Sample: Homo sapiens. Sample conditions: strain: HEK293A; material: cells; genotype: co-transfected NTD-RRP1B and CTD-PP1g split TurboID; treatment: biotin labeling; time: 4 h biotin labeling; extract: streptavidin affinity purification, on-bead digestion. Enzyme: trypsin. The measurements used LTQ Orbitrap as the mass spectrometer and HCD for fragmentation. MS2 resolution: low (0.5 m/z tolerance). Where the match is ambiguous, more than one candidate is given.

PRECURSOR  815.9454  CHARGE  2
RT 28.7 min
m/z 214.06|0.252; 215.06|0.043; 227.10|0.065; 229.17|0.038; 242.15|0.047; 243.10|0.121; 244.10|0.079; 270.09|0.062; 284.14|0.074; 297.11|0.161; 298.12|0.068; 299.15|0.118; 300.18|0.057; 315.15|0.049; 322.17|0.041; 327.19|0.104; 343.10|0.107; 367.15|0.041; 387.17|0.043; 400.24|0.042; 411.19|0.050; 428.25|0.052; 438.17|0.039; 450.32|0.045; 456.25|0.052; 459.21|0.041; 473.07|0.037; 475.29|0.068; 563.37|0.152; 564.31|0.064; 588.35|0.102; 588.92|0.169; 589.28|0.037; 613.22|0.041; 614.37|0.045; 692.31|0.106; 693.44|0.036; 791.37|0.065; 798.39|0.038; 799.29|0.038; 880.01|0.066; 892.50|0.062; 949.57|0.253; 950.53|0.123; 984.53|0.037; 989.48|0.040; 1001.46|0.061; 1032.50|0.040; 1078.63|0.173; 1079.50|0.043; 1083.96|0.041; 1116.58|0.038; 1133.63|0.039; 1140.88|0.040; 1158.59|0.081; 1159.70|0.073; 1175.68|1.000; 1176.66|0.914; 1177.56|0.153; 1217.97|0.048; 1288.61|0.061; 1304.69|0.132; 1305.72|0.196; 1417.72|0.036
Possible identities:
#1 GGVLEPEGTVEIKFR - firm, 99%
Chemical formula: C73H119N19O23
Precursor error: +2.2 ppm
Matched intensity: 63%
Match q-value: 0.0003
Taxon: Homo sapiens
Measured neutral mass: 1629.876 Da
Fragment matches: 1175.68: y10 | 1176.66: y10 isotope | 949.57: y8 | 214.06: b3 | 1078.63: y9 | 563.37: y4 | 1304.69: y11 | 950.53: y8 isotope | 299.15: a4 | 692.31: y5 | 327.19: b4 | 588.35: y10^2 | 1158.59: y10-NH3 | 1159.70: y10-NH3 isotope | 475.29: y8^2 | 791.37: y6 | 564.31: y4 isotope | 892.50: y7 | 456.25: b5 | 428.25: a5 | 450.32: y3 | 1079.50: y9 isotope | 322.17: y2 | 438.17: b5-H2O | 693.44: y5 isotope | 1417.72: y12